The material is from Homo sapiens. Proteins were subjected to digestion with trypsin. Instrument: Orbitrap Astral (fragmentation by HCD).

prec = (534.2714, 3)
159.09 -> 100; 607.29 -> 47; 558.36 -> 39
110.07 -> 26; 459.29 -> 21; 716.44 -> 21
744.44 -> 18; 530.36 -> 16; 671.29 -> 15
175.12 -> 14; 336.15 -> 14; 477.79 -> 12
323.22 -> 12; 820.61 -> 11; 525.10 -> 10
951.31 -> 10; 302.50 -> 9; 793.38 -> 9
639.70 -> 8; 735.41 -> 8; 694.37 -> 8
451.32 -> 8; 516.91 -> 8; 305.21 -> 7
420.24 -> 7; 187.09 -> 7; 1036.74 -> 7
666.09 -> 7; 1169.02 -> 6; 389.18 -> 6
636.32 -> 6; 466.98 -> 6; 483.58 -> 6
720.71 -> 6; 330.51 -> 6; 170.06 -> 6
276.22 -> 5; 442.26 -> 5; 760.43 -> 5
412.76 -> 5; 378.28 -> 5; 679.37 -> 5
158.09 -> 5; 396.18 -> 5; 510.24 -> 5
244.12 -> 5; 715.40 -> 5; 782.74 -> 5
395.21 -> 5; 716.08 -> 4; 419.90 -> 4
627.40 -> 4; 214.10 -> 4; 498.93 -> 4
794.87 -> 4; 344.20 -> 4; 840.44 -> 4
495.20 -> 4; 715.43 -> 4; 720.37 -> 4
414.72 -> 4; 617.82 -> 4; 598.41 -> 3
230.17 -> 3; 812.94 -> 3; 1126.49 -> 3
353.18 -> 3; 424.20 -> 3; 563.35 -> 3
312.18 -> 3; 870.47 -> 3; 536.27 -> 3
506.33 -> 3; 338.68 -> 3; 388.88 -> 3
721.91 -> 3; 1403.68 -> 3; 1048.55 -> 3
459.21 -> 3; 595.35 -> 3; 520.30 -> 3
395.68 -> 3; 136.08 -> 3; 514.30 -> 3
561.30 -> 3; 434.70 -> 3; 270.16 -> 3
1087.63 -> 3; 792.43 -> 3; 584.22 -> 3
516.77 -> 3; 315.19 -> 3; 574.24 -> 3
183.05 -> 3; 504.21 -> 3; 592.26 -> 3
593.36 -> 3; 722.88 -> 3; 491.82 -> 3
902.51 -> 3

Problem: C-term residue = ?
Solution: R, that is, arginine.

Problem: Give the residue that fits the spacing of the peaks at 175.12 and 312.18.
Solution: The gap amounts to 137.06; the matching residue is histidine (H) at residue mass 137.06.

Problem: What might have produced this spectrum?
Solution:
1. [TMTpro]-PGVWWPDM[Oxidation]HR (prob. 0.99)

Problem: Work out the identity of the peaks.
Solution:
m/z 110.07: imm(H)
m/z 158.09: y1-NH3
m/z 159.09: imm(W)
m/z 175.12: y1
m/z 305.21: intact tag
m/z 312.18: y2
m/z 336.15: y5(2+)
m/z 395.21: y3-CH4SO
m/z 459.21: y3
m/z 459.29: b2
m/z 510.24: y4-CH4SO
m/z 530.36: a3
m/z 558.36: b3
m/z 574.24: y4
m/z 607.29: y5-CH4SO
m/z 671.29: y5
m/z 716.44: a4
m/z 744.44: b4
m/z 793.38: y6-CH4SO

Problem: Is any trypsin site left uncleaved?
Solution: None.

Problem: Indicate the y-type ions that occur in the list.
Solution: y1, y2, y3, y4 and y5.